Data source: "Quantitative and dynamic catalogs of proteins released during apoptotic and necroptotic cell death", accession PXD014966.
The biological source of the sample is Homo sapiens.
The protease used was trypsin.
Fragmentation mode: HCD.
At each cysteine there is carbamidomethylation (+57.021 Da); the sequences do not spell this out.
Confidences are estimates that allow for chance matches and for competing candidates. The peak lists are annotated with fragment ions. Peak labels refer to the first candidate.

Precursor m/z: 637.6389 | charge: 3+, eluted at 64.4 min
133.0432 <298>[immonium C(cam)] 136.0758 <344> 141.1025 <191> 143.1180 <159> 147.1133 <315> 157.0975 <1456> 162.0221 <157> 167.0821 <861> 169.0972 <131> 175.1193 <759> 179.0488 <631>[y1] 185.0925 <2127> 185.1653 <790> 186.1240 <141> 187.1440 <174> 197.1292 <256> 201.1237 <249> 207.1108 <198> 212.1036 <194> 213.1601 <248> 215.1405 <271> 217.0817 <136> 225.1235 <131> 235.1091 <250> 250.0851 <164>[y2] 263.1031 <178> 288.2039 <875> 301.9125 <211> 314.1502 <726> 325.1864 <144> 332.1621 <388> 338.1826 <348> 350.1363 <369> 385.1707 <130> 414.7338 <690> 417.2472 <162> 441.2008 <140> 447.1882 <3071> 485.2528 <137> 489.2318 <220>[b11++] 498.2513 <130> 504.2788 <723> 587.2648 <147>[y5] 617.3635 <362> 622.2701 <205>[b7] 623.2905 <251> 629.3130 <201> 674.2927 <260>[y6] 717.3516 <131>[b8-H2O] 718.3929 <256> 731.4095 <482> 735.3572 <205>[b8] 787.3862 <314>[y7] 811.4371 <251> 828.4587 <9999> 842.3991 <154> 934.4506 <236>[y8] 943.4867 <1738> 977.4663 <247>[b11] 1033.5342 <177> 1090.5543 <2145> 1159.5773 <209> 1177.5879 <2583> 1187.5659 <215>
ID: GAHNGQGLGNAFLSHISAC, fairly high, 90%
Mods: only the fixed ones | Molecular formula: C80H123N27O26S | Calculated monoisotopic mass: 1909.8853 Da | Share of listed intensity explained: 8% | Protein match: Obg-like ATPase 1 (OLA1, Q9NTK5) | Residues: 99-117 | Cleavage: one end was not made by the enzyme